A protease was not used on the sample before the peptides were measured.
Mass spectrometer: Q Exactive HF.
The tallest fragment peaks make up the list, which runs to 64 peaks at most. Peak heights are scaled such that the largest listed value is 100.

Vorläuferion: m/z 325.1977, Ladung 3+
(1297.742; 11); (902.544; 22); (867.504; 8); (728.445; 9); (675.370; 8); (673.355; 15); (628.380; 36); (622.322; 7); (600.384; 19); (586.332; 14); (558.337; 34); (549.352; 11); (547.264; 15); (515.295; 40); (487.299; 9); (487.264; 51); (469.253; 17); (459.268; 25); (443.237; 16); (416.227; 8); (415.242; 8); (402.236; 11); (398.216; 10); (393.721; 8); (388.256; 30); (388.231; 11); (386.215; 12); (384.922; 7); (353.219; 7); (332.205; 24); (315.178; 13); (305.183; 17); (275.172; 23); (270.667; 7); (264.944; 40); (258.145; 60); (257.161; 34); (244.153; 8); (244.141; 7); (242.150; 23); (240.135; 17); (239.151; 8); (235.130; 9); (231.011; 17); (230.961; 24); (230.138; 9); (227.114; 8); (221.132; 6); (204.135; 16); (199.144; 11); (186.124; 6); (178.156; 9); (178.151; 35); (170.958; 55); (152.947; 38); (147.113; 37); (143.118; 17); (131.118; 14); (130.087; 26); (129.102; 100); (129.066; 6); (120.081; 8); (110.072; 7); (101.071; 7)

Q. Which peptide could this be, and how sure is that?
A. ASRATVLQK
Chance of being right: 0.99

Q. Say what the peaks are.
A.
y(1)	147.113
y(2)	275.172
y(3)	388.256
y(8)	902.544
b(3)	315.178
b(4)	386.215
b(5)	487.264
b(6)	586.332
y(1)-H2O	129.102
y(1)-NH3	130.087
y(2)-H2O	257.161
y(2)-NH3	258.145
b(5)-H2O	469.253
b(5)-H2O 2+	235.130
a(5)	459.268
a(6)	558.337
internal SRAT	416.227
immonium Q	101.071

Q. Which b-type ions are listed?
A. b3, b4, b5 and b6.